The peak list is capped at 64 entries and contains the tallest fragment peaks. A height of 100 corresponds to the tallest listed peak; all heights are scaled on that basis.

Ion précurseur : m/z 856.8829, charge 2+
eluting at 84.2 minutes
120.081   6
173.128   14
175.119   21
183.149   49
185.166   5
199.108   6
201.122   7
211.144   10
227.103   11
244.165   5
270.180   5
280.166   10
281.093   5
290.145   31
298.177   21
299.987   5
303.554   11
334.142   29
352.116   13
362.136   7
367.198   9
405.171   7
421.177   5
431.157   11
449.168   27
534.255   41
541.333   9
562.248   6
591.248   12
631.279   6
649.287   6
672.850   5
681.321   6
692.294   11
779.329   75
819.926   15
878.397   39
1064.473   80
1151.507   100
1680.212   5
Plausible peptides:
1. SLC[Trioxidation]PISWVSTWDDR [0.90]
Molecular formula: C74H109N19O26S
Mass error: +0.0 ppm
Cleavages seen: 12 of 13
Annotated peaks: 173.128: a2+, 175.119: y1+, 183.149: internal PI-CO, 201.122: b2+, 211.144: internal PI, 280.166: internal PIS-H2O, 290.145: y2+, 298.177: internal PIS, 352.116: b3+, 362.136: internal LC[Trioxidation]P, 405.171: y3+, 431.157: b4-H2O+, 449.168: b4+, 534.255: a5+, 562.248: b5+, 591.248: y4+, 631.279: b6-H2O+, 649.287: b6+, 681.321: y11++, 692.294: y5+, 779.329: y6+, 878.397: y7+, 1064.473: y8+, 1151.507: y9+

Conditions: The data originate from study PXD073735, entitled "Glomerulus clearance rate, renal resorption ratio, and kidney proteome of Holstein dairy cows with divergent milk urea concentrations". The analysed material came from Bos taurus. Recorded for this sample: strain: German Holstein; material: kidney cortex and medulla; medium: total mixed ration, 15% crude protein. Enzyme: trypsin. Measured on Q Exactive HF.